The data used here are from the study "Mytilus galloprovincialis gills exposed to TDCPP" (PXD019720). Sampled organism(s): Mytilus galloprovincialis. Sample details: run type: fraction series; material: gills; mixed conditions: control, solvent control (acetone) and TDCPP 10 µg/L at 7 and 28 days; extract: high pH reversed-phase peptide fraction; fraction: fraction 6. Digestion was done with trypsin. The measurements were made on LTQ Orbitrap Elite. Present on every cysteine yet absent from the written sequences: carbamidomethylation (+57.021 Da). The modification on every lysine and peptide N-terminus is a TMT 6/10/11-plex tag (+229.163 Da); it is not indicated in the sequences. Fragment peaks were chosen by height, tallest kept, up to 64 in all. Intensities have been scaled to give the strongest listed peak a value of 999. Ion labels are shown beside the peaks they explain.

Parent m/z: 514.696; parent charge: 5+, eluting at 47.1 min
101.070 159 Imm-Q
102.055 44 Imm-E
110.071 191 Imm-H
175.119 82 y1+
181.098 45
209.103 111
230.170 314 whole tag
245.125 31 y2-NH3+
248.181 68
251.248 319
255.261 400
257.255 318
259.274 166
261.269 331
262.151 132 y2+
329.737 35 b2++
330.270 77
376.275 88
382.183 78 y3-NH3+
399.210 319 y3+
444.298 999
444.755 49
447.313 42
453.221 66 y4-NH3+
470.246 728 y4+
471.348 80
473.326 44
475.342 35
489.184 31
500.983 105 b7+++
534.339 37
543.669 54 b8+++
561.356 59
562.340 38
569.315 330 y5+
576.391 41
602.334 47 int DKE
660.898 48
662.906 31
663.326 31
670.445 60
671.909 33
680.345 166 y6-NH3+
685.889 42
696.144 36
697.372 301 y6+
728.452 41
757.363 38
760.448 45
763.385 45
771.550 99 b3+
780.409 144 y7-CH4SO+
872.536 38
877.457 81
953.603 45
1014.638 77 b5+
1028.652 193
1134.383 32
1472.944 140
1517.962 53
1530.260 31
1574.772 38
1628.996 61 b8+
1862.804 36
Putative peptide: KAIQDKEQPM(ox)QVAHSR (firm)
Mods: oxidation on M10
Explained intensity: 44%
Cleavages seen: 11 of 15
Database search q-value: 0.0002
Protein: Tektin (MGAL_10B026084, A0A8B6GHQ1)
Protein positions: 436-451
Taxon: Mytilus galloprovincialis
Measured neutral mass: 2568.444 Da